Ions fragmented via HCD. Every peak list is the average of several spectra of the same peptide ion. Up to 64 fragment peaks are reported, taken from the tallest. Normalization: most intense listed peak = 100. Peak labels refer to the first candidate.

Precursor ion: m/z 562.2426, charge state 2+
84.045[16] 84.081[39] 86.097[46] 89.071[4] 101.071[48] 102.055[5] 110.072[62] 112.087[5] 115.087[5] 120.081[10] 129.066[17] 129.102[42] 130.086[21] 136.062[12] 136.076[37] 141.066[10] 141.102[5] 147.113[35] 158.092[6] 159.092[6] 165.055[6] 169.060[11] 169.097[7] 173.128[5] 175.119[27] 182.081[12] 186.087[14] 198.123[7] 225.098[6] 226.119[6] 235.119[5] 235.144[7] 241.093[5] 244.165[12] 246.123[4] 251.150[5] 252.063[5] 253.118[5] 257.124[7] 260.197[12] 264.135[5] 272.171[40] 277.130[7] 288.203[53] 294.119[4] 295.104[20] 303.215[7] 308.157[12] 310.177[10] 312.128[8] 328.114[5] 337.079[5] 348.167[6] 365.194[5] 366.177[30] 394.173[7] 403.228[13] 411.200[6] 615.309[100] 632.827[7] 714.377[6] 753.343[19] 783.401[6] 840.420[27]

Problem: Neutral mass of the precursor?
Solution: (m/z − 1.00728) × 2 = 1122.471 Da.

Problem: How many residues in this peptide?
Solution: 10 residues in total.

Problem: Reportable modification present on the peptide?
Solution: Yes, the peptide bears phosphorylation on S4.

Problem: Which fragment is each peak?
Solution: [(175.119, "y1 +R"), (288.203, "y2 +L"), (403.228, "y3 +D"), (615.309, "y5 +PD"), (308.157, "y5 2+"), (714.377, "y6 +V"), (186.087, "b2 +AN"), (783.401, "y7-H3PO4"), (840.420, "y8-H3PO4"), (169.060, "b2-NH3"), (225.098, "b3-H2O"), (312.128, "b4-H3PO4"), (411.200, "b5-H3PO4"), (158.092, "a2"), (328.114, "int PDD"), (86.097, "immonium L/I"), (112.087, "immonium R-NH3")]

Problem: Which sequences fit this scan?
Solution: ANGS[Phospho]VPDDLR
Certainty: confident
Alternatives: -